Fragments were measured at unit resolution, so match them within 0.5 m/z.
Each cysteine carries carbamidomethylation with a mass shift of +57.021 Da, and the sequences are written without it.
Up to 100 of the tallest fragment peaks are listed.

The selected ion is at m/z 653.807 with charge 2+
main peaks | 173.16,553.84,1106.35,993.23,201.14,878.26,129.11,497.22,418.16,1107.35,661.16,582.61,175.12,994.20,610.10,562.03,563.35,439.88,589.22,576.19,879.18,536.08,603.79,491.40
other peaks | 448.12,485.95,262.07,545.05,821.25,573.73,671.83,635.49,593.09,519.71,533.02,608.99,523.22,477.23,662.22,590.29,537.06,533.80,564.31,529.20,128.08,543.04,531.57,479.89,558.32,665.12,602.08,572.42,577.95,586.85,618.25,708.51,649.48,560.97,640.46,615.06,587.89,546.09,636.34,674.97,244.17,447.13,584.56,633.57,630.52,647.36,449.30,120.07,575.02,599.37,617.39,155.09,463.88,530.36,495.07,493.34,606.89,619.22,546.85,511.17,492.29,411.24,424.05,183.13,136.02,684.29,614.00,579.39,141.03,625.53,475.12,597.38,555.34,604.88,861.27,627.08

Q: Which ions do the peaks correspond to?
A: 175.12 y1 +R; 418.16 y3 +NE; 533.02 y4 +D; 661.16 y5 +K; 821.25 y6 +C; 878.26 y7 +G; 993.23 y8 +D; 497.22 y8²⁺; 1106.35 y9 +I; 553.84 y9²⁺; 201.14 b2 +TV; 183.13 b2-H2O; 173.16 a2; 411.24 b4-H2O or y6²⁺; 662.22 y5+i; 879.18 y7+i; 994.20 y8+i; 1107.35 y9+i

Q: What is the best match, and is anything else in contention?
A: TVIDGCKDNER (99%)

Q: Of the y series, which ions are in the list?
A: y1, y3, y4, y5, y6, y7, y8 and y9.